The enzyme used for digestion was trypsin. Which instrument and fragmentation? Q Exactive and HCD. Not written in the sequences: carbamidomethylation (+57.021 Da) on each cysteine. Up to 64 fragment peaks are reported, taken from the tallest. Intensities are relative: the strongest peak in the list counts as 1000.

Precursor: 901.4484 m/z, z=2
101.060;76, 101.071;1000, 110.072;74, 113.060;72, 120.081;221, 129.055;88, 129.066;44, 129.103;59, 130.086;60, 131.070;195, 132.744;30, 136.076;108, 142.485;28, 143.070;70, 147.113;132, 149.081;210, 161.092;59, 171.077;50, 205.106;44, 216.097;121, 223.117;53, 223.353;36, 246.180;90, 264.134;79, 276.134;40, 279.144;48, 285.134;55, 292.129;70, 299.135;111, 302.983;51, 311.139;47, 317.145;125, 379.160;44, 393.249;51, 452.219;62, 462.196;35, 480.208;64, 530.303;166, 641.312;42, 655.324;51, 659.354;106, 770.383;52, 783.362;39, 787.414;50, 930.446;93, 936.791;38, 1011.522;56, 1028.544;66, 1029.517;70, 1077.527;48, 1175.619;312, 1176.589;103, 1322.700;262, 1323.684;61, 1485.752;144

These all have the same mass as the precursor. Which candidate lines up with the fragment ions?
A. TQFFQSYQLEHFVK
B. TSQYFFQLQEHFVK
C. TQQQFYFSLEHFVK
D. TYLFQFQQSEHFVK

Final answer: B, TSQYFFQLQEHFVK. b and y ion matches: 5 for A, 12 for B, 5 for C and 5 for D.

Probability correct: 99%
Annotated peaks: imm(Q) 101.071; y9 1175.619; y10 1322.700; imm(F) 120.081; y4 530.303; y11 1485.752; y1 147.113; b3 317.145; SQ internal 216.097; b3-H2O 299.135; imm(Y) 136.076; y5 659.354; y2 246.180; QY-CO internal 264.134; imm(H) 110.072; QY internal 292.129; y8 1028.544; b4 480.208; y1-NH3 130.086; a2 161.092; y1-H2O 129.103; y8-NH3 1011.522; HF internal 285.134; y6-NH3 770.383; y3 393.249; y6 787.414; b2-H2O 171.077; YF internal 311.139; SQY internal 379.160; FQ internal 276.134; b4-H2O 462.196